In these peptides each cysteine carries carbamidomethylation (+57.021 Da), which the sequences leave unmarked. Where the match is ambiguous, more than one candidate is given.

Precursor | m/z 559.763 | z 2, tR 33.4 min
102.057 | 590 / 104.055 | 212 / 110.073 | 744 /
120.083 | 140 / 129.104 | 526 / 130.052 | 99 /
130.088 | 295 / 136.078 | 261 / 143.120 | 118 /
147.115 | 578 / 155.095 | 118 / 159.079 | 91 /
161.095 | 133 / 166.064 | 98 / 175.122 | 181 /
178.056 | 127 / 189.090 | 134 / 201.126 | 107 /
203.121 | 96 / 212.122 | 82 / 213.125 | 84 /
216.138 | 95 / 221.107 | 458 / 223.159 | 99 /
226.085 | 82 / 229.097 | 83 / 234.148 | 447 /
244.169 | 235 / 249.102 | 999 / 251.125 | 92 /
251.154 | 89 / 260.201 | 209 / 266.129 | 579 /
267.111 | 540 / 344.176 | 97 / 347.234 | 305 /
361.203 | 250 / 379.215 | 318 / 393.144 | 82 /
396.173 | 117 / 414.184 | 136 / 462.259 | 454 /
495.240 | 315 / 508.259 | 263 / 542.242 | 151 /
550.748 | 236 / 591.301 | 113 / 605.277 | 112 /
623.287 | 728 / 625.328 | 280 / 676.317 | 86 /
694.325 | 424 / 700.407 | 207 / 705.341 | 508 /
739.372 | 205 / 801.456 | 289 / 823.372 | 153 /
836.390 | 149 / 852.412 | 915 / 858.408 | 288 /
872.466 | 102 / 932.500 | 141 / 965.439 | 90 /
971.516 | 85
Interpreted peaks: 102.06 is a1, 110.07 is imm(H), 120.08 is imm(F), 175.12 is y1, 249.10 is b2-H2O, 267.11 is b2, 344.18 is y2-NH3, 361.20 is y2, 396.17 is b3-H2O, 414.18 is b3, 495.24 is y7++, 591.30 is y4, 705.34 is y5, 852.41 is y6
Possible peptides: {"EHFNETWR": 0.95}
PTMs: none
Molecular formula: C50H67N15O15
Monoisotopic mass: 1117.4941 Da
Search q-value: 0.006
Taxon: Brochothrix thermosphacta
Neutral mass: 1117.511 Da
Another precursor seems to contribute: HQLEDAENNYDLSK, charge 3, m/z 559.27; its peaks: 147.12 is y1, 234.15 is y2, 266.13 is b2, 347.23 is y3, 379.22 is b3, 462.26 is y4, 508.26 is b4, 623.29 is b5, 625.33 is y5, 694.33 is b6, 739.37 is y6, 823.37 is b7

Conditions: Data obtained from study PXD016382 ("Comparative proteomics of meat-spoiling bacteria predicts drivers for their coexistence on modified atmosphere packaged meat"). Recorded for this sample: material: bacterial cells; medium: meat simulation medium; time: exponential growth phase. Protein digestion was performed with trypsin. Precursors were fragmented using HCD; instrument: Q Exactive HF-X.